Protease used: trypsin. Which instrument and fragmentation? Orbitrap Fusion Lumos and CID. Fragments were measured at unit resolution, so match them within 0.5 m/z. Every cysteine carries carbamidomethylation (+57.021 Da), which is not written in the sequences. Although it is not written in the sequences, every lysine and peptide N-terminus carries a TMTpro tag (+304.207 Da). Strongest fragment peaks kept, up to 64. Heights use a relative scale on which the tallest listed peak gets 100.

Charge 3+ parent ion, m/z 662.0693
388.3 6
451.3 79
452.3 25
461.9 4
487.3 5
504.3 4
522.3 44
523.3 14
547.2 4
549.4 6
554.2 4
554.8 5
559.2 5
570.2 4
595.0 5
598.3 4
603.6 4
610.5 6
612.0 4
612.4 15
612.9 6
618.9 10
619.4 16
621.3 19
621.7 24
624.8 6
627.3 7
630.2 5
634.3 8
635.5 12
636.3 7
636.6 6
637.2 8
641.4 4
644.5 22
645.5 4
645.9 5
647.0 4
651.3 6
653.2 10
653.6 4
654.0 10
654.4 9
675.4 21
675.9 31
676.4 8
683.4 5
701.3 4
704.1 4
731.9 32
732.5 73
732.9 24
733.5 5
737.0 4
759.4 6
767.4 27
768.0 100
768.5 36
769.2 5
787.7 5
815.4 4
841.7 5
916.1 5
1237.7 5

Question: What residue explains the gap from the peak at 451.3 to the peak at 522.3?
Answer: The interval measures 71.0 and matches alanine (A), residue mass 71.0.

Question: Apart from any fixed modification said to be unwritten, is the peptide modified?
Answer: None.

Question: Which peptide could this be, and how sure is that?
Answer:
1) ILDLSNFEILAK - high

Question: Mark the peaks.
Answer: 451.3 (y1); 522.3 (y2); 731.9 (b10++); 767.4 (b11++); 452.3 (y1 iso1); 675.4 (b9++); 523.3 (y2 iso1); 635.5 (y3); 618.9 (b8++)

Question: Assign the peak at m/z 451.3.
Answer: The peak at m/z 451.3 is the ion y1, which here means the last residue (K), charge 1+.